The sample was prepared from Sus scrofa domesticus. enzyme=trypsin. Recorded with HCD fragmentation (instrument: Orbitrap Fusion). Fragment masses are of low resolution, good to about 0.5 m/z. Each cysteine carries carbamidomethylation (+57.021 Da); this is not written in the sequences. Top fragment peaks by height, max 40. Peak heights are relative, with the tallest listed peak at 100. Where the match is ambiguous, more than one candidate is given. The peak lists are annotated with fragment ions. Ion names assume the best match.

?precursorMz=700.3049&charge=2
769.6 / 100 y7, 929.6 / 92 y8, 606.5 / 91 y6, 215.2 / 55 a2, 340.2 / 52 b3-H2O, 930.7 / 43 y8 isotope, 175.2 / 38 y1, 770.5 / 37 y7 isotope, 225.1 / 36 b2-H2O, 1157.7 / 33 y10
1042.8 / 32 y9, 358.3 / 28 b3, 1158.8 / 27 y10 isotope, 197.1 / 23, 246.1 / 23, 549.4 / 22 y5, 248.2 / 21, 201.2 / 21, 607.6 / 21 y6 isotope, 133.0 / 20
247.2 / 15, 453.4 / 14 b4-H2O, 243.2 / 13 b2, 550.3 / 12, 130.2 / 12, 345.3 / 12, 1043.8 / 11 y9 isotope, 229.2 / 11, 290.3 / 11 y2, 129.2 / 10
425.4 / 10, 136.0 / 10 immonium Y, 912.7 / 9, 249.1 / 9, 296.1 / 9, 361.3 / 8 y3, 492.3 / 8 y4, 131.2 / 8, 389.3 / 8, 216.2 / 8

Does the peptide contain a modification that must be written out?
No, none.

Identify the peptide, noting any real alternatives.
1) ELDLCYGGMADR (very high, 99%)